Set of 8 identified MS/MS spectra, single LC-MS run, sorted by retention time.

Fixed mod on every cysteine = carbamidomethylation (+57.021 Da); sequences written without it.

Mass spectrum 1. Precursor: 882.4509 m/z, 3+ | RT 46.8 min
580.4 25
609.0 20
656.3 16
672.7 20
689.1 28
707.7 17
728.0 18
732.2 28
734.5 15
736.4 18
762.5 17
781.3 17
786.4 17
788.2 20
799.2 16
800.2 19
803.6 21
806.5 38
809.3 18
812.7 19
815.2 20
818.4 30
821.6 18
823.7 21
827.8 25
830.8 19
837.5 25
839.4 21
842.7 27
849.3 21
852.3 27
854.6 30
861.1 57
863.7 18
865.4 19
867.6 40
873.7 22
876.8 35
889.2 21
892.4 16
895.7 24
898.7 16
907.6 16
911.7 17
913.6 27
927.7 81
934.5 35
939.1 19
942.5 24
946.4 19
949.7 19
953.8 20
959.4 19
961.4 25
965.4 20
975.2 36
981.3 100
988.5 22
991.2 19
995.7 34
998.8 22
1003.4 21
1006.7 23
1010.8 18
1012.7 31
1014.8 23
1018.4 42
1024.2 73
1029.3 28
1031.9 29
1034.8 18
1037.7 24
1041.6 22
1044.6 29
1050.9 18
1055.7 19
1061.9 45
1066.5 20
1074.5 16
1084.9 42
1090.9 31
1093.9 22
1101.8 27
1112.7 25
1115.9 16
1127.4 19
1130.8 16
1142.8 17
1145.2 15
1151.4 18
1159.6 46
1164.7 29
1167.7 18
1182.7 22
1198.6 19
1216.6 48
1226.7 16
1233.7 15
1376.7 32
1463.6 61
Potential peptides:
* EKKLVSEVVAVSCGPQQCQETIR: 99%
Assignments: y(17)++ = 981.3, y(12)+ = 1463.6, y(10)+ = 1216.6, y(9)+ = 1159.6, y(6)+ = 806.5, y(7)+ = 934.5, parent-H2O+++ = 876.8, y(11)+ = 1376.7, b(9)+ = 1012.7, b(11)-H2O+ = 1164.7, y(11)++ = 689.1, b(8)+ = 913.6, b(11)+ = 1182.7, y(10)-H2O+ = 1198.6, a(10)+ or b(19)-H2O++ = 1055.7, y(20)++ = 1130.8

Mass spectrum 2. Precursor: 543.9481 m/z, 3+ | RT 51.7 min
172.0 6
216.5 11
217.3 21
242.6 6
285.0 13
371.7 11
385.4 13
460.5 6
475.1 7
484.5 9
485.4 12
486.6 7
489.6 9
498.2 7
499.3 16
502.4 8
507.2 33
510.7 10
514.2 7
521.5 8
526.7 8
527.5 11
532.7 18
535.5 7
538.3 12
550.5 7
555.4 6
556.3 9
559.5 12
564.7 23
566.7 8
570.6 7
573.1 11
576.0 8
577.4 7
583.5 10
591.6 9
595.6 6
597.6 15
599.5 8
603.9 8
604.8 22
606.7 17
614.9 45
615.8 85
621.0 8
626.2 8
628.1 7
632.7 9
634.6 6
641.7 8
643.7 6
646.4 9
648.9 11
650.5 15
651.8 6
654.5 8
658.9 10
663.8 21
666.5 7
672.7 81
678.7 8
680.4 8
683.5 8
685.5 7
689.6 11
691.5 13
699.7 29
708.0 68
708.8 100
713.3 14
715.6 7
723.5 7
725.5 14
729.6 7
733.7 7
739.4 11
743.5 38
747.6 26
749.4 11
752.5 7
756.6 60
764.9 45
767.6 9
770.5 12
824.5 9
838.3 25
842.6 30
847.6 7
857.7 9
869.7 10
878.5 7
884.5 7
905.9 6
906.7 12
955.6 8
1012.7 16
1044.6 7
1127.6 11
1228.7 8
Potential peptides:
* TNADTDGLVKMLSHK: 99%
Assignments: y(12)++ = 672.7, y(13)++ = 708.0, y(14)++ = 764.9, y(11)++ = 614.9, y(6)+ = 743.5, y(9)++ = 507.2, y(7)+ = 842.6, y(10)++ or b(11)-H2O++ = 564.7, y(9)+ = 1012.7, y(6)-H2O+ = 725.5, parent-H2O+++ = 538.3, y(10)+ = 1127.6, y(4)+ = 484.5, y(7)-H2O+ = 824.5, y(8)+ = 955.6, y(11)+ = 1228.7, y(10)-H2O++ = 555.4

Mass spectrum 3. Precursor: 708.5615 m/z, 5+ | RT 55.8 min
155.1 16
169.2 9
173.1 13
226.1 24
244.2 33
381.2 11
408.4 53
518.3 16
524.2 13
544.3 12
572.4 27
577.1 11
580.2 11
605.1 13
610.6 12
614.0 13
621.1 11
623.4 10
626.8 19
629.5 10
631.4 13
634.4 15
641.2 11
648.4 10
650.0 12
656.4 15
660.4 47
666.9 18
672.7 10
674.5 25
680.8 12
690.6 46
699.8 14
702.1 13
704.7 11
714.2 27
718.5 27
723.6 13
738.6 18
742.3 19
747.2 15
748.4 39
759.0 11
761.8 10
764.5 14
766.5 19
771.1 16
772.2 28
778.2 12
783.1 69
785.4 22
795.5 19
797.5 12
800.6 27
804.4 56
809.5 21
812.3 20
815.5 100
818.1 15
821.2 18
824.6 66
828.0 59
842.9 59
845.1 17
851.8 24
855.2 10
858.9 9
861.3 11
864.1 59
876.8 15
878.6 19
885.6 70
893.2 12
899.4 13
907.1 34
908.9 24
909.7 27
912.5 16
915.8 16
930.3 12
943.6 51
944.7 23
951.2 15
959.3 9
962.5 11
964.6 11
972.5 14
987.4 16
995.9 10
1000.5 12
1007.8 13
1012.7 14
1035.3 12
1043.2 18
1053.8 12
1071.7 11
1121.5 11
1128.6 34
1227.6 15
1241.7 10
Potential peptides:
* ATAPAPAKSIVVDFFHCPPPHAVGQGAPSLHHPQ: 99%
Assignments: y(7)+ = 815.5, b(26)+++ = 885.6, y(17)++ = 864.1, b(23)+++ = 804.4, y(7)++ = 408.4, y(9)+ = 943.6, b(17)++ = 907.1, y(11)+ = 1128.6, y(2)+ or b(3)+ = 244.2, y(6)+ or y(14)++ = 718.5, b(3)-H2O+ or y(2)-H2O+ = 226.1, y(9)+ isotope = 944.7, b(9)+ = 795.5, y(4)+ = 518.3, y(12)+ = 1227.6, y(19)++ = 1012.7, y(5)+ = 631.4, b(2)+ = 173.1, y(13)++ = 650.0, y(7)-H2O+ = 797.5, y(10)+ = 1071.7, y(3)+ = 381.2

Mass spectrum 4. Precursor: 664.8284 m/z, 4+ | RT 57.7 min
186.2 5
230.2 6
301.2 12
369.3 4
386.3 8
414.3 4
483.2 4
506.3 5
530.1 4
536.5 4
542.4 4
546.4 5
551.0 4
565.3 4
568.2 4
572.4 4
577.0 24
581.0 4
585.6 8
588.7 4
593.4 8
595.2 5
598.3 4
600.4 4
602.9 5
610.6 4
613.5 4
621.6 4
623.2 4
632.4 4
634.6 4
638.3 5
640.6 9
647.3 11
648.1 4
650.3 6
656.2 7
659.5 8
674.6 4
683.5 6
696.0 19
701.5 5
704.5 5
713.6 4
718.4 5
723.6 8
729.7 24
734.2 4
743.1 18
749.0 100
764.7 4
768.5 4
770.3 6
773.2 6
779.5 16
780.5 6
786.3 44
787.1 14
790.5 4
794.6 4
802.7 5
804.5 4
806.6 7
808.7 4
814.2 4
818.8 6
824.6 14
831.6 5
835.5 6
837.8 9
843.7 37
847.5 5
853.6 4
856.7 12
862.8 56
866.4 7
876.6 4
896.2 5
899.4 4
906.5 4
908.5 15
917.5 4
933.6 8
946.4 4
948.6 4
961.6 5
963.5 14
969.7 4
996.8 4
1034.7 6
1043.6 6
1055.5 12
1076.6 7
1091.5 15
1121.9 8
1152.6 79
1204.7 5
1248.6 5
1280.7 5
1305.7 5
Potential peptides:
* AGGDLGTFGRGQMQKPFEDASFALR: 99%
Assignments: y(10)+ = 1152.6, y(15)++ or y(24)+++ = 862.8, y(21)+++ = 786.3, y(23)+++ = 843.7, y(19)+++ = 729.7, y(10)++ = 577.0, y(18)+++ or y(12)-H2O++ = 696.0, y(7)+ = 779.5, y(8)+ = 908.5, y(22)+++ = 824.6, y(9)+ = 1055.5, b(4)+ = 301.2, y(23)-H2O+++ or y(23)-NH3+++ = 837.8, y(20)++ = 1121.9, y(5)+ = 593.4, y(7)+ isotope = 780.5, b(3)+ = 186.2, y(11)+ = 1280.7, b(13)+ = 1248.6, y(4)+ = 506.3, y(17)++ = 969.7, b(7)+ = 572.4, b(5)+ = 414.3

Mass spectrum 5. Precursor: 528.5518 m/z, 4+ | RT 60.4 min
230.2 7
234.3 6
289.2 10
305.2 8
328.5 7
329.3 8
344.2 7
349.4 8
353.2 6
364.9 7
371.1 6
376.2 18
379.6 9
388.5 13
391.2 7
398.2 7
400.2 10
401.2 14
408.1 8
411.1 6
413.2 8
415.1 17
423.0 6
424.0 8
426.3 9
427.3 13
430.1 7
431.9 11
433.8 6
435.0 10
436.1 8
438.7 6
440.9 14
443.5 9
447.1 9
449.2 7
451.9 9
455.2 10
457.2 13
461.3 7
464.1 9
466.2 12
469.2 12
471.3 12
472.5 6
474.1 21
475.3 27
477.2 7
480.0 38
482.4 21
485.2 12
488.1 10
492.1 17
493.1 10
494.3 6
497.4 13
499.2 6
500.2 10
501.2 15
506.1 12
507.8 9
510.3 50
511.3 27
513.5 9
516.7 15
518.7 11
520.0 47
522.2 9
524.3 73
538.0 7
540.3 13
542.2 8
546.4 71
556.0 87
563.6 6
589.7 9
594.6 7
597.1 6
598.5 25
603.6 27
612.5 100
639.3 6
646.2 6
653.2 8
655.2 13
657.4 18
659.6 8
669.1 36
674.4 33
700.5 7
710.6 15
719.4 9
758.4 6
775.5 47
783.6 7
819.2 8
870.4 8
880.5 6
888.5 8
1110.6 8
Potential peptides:
* ARKPSGPSVTELLTQAVAASK: 99%
Assignments: b(12)++ = 612.5, b(11)++ = 556.0, parent-H2O++++ = 524.3, y(6)+ or b(16)+++ = 546.4, y(8)+ = 775.5, b(14)+++ = 480.0, b(13)++ = 669.1, y(7)+ = 674.4, y(5)+ = 475.3, b(10)-H2O++ = 482.4, y(4)+ = 376.2, b(14)-H2O++ = 710.6, y(10)++ = 501.2, b(9)++ = 440.9, b(5)+ = 540.3, y(8)++ = 388.5, b(14)++ = 719.4, b(11)+ = 1110.6, b(16)++ = 819.2, y(9)+ = 888.5, y(3)+ = 305.2, y(14)-H2O++ = 700.5, b(15)++ = 783.6, b(9)+ = 880.5

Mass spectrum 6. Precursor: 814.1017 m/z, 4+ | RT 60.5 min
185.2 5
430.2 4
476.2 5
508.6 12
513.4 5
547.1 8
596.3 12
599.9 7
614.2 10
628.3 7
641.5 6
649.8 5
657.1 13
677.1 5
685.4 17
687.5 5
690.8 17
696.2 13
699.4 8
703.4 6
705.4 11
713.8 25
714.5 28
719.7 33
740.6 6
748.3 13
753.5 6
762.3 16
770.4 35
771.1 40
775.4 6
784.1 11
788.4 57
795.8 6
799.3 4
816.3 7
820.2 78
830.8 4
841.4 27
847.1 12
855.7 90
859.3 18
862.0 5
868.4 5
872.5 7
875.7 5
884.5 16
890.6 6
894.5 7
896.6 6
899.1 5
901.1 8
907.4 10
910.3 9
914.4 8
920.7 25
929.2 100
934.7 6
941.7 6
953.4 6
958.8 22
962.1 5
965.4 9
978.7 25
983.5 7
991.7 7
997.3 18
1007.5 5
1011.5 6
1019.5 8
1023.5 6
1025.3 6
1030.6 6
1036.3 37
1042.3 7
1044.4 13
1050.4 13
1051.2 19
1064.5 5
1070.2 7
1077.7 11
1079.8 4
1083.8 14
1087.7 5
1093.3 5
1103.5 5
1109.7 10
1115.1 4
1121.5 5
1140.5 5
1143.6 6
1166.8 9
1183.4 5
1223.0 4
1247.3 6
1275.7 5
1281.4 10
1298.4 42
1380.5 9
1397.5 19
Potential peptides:
* ASEGMNNGCDFDVFAVINNNTPEEHRCR: 99%
Assignments: y(15)++ = 929.2, y(14)++ = 855.7, y(13)++ = 820.2, b(12)+ = 1298.4, b(10)+ or y(17)++ = 1036.3, y(12)++ = 770.4, y(16)++ = 978.7, y(11)++ = 713.8, b(13)+ = 1397.5, y(10)++ = 657.1, b(12)-NH3+ = 1281.4, y(18)++ = 1109.7, y(7)-H2O+ = 965.4, b(13)-NH3+ or y(23)-H2O++ = 1380.5, b(17)++ = 914.4, y(7)+ = 983.5, y(4)+ = 628.3, y(20)++ = 1247.3, y(6)-H2O+ = 868.4, b(11)+ = 1183.4, y(21)++ = 1275.7, b(5)+ = 476.2

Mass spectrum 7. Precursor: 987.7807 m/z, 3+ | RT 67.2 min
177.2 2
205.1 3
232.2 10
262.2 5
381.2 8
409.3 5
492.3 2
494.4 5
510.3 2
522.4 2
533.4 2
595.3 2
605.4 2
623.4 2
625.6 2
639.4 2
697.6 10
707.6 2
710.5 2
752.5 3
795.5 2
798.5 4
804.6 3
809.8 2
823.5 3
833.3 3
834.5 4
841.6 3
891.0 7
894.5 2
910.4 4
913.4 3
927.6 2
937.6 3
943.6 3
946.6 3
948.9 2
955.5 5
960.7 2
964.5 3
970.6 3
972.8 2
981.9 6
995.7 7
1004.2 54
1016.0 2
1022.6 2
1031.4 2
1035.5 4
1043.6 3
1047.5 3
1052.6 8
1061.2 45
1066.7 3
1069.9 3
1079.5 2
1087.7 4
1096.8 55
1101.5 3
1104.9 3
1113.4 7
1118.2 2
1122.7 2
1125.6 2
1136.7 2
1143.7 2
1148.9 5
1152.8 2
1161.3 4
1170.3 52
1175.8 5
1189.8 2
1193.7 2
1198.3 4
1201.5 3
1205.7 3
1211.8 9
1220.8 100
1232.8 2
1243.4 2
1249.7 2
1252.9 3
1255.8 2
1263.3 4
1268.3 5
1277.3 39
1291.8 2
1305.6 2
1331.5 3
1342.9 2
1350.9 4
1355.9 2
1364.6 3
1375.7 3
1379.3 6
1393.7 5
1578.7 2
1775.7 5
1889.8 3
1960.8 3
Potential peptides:
* GFGFITFANPENASDAMRAMNGESVDGR: 99%
Assignments: y(23)++ = 1220.8, y(21)++ = 1096.8, y(19)++ = 1004.2, y(22)++ = 1170.3, y(20)++ = 1061.2, y(24)++ = 1277.3, y(13)++ = 697.6, y(2)+ = 232.2, y(23)-H2O++ = 1211.8, a(4)+ = 381.2, b(10)+ = 1052.6, y(17)++ = 891.0, y(26)++ = 1379.3, b(3)+ = 262.2, y(13)+ = 1393.7, b(4)+ = 409.3, y(25)++ = 1350.9, y(15)++ = 798.5, b(2)+ = 205.1, b(8)+ = 841.6, b(9)-H2O+ = 937.6, b(8)-H2O+ = 823.5, b(7)-H2O+ = 752.5, y(13)-H2O+ = 1375.7, y(9)+ = 964.5, a(6)+ = 595.3, y(5)+ = 533.4, a(2)+ = 177.2, b(6)+ = 623.4, y(12)-NH3+ = 1305.6, b(6)-H2O+ = 605.4, b(5)+ = 522.4

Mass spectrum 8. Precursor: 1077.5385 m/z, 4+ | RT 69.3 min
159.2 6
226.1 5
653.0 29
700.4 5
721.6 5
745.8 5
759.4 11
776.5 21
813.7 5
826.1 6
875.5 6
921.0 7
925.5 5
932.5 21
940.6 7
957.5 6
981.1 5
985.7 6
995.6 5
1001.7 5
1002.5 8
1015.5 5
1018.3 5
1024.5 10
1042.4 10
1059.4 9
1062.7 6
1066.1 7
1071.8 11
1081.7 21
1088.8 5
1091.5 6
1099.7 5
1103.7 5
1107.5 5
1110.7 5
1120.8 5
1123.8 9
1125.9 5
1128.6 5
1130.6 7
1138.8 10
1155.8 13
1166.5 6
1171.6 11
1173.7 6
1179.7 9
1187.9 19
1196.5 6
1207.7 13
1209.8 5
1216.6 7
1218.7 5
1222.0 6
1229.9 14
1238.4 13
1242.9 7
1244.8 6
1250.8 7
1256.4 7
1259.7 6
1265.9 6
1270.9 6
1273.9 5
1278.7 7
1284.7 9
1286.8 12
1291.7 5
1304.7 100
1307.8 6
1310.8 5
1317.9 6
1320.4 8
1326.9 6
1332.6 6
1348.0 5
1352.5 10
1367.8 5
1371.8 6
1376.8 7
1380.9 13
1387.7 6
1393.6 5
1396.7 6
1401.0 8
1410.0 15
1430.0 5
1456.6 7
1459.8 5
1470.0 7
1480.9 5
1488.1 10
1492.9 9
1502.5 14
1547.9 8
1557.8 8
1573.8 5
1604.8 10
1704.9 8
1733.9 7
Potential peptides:
* SIRPMDIQTIESSVM[+15.9949]KTNNLVTVEGGWPQFGVGAEICAR: 95%
* SIRPM[+15.9949]DIQTIESSVMKTNNLVTVEGGWPQFGVGAEICAR: 5%
Assignments for the first candidate: y(12)+ = 1304.7, y(12)++ = 653.0, b(19)++ = 1081.7, y(9)+ = 932.5, y(7)+ = 776.5, b(21)++ or y(22)++ = 1187.9, b(27)++ = 1502.5, b(10)+ = 1155.8, y(11)+ = 1207.7, y(23)++ or b(22)++ = 1238.4, b(25)++ = 1380.9, y(12)-H2O+ = 1286.8, y(7)-NH3+ or b(20)+++ = 759.4, b(24)++ = 1352.5, b(9)-H2O+ or b(18)++ = 1024.5, y(15)+ = 1604.8, b(11)+ = 1284.7, b(15)+ = 1704.9, y(14)+ = 1547.9, b(14)+ = 1557.8, y(16)+ = 1733.9, y(21)++ = 1130.6, imm(W) = 159.2, y(10)-NH3+ = 1062.7, b(12)+ = 1371.8, y(8)+ = 875.5, b(6)+ = 700.4

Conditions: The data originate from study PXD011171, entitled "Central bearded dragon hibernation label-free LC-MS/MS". Species of origin: Pogona vitticeps. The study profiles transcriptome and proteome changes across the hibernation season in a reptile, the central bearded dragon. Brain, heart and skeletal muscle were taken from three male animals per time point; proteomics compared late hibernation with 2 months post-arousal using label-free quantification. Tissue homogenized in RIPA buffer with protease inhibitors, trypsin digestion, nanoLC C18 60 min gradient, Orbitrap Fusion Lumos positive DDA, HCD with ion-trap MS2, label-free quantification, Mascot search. Digestion protease: trypsin. The measurements were made on Orbitrap Fusion Lumos. Fragment tolerance: 0.5 m/z.